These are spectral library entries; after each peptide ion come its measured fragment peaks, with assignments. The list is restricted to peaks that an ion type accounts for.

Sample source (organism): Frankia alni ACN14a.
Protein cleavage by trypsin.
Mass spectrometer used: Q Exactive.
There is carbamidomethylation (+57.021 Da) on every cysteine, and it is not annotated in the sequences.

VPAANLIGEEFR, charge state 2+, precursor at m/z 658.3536
120.081; 51 immonium F / 141.102; 297 int(PA-CO) / 158.092; 40 y1-NH3 / 169.098; 537 int(PA) / 169.134; 508 a2 / 175.119; 171 y1 /
186.088; 50 int(AN) / 197.129; 472 b2 / 228.134; 37 int(NL) / 240.135; 414 int(PAA) / 257.124; 47 int(AAN) / 268.165; 231 b3 /
299.172; 71 int(ANL) / 311.208; 125 a4 / 322.188; 340 y2 / 339.203; 115 b4 / 354.178; 291 int(PAAN) / 370.208; 43 int(AANL) /
436.222; 91 b5-NH3 / 451.231; 153 y3 / 453.245; 103 b5 / 467.262; 290 int(PAANL) / 538.335; 96 a6 / 566.329; 78 b6 /
580.268; 50 y4 / 600.309; 117 y11-NH3(2+) / 608.820; 633 y11(2+) / 637.294; 1000 y5 / 750.380; 927 y6 / 863.464; 385 y7 /
960.478; 50 y8-NH3 / 977.507; 567 y8 / 1031.522; 40 y9-NH3 / 1048.545; 620 y9 / 1102.554; 44 y10-NH3 / 1119.581; 799 y10 /
1216.634; 189 y11
ID confidence: 99%

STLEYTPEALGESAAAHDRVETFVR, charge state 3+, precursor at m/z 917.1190
189.087; 44 b2 / 215.139; 36 int(TL) / 227.102; 21 int(PE) / 243.134; 110 int(LE) / 265.117; 40 int(YT) / 284.160; 170 b3-H2O /
293.112; 16 int(EY) / 298.139; 21 int(PEA) / 302.171; 35 b3 / 344.180; 21 int(TLE) / 403.220; 25 a4 / 406.199; 29 int(LEY) /
413.203; 39 b4-H2O / 431.213; 85 b4 / 507.243; 28 int(TLEY) / 522.305; 35 y4 / 566.281; 20 a5 / 576.268; 23 b5-H2O /
594.276; 19 b5 / 677.316; 21 b6-H2O / 695.332; 22 b6 / 729.874; 54 y13(2+) / 794.398; 17 y14(2+) / 822.910; 117 y15(2+) /
879.451; 64 y16(2+) / 906.516; 60 y7 / 914.969; 99 y17(2+) / 979.493; 35 y18(2+) / 979.990; 53 y18(2+)+i / 1019.013; 35 y19-H2O(2+) /
1019.506; 76 y19-NH3(2+) / 1028.017; 1000 y19(2+) / 1069.531; 20 y20-H2O(2+) / 1070.035; 33 y20-NH3(2+) / 1078.540; 331 y20(2+) / 1087.532; 17 b10-H2O /
1151.077; 42 y21-H2O(2+) / 1151.562; 64 y21-NH3(2+) / 1160.081; 267 y21(2+) / 1215.597; 42 y22-H2O(2+) / 1224.602; 126 y22(2+) / 1281.143; 30 y23(2+)
ID confidence: 99%

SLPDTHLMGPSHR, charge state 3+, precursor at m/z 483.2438
104.053; 46 immonium M / 110.072; 149 immonium H / 173.129; 1000 a2 / 175.119; 199 y1 / 201.123; 159 b2 / 248.634; 31 y4(2+) /
416.537; 99 y11(3+) / 451.193; 151 int(PDTH) / 467.736; 90 y8(2+) / 496.264; 91 y4 / 518.260; 107 y9(2+) / 553.284; 296 y5 /
564.279; 117 int(PDTHL) / 575.775; 90 y10(2+) / 615.295; 50 y11-H2O(2+) / 624.303; 234 y11(2+) / 684.324; 317 y6 / 695.316; 36 int(PDTHLM) /
797.408; 191 y7 / 934.466; 37 y8
ID confidence: 99%

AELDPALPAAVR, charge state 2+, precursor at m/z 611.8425
86.097; 1000 immonium L/I / 102.056; 131 immonium E / 173.092; 352 a2 / 175.119; 640 y1 / 201.087; 673 b2 / 282.180; 113 int(PAL) /
353.219; 376 int(ALPA) / 397.748; 160 y8(2+) / 513.316; 469 y5 / 626.405; 95 y6 / 794.490; 910 y8 / 909.510; 170 y9
ID confidence: 99%